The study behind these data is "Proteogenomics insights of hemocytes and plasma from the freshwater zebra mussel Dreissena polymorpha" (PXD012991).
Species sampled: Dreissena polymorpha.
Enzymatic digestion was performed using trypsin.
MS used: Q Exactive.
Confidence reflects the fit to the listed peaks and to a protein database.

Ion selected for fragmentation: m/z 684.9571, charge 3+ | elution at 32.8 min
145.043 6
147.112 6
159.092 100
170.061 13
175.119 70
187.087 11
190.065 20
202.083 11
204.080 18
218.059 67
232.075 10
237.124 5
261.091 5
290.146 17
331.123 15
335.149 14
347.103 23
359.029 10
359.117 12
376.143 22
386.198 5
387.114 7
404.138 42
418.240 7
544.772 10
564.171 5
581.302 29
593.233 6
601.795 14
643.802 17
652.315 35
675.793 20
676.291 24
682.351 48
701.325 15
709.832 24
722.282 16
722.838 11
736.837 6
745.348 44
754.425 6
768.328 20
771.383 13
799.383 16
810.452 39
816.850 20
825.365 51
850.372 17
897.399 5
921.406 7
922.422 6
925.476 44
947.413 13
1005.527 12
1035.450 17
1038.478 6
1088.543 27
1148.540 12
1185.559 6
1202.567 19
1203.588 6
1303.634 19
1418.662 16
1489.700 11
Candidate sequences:
* C[Carbamidomethyl]GWC[Carbamidomethyl]ADTNYDKTYKDR [99%]
PTMs: carbamidomethylation on C1 and carbamidomethylation on C4; Calculated mass: 2051.8466 Da; Precursor error: +1.4 ppm; Explained intensity: 73%; Bonds covered: 14 of 15; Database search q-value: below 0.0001; Protein match: PSI domain-containing protein (DPMN_036767, A0A9D4MA14); Protein positions: 101-116; Measured neutral mass: 2051.849 Da
Annotated peaks:
* 159.092 = Imm-W
* 175.119 = y1+
* 190.065 = a2+
* 204.080 = C[Carbamidomethyl]A-CO internal
* 218.059 = b2+
* 232.075 = C[Carbamidomethyl]A internal
* 290.146 = y2+
* 331.123 = DTN internal
* 347.103 = C[Carbamidomethyl]AD internal
* 376.143 = a3+
* 404.138 = b3+
* 418.240 = y3+
* 544.772 = y8++
* 564.171 = b4+
* 581.302 = y4+
* 601.795 = y9++
* 643.802 = y10-NH3++
* 652.315 = y10++
* 682.351 = y5+
* 701.325 = y11-NH3++
* 709.832 = y11++
* 736.837 = y12-NH3++
* 745.348 = y12++
* 810.452 = y6+
* 816.850 = y13-NH3++
* 825.365 = y13++
* 925.476 = y7+
* 1088.543 = y8+
* 1185.559 = y9-NH3+
* 1202.567 = y9+
* 1303.634 = y10+
* 1418.662 = y11+
* 1489.700 = y12+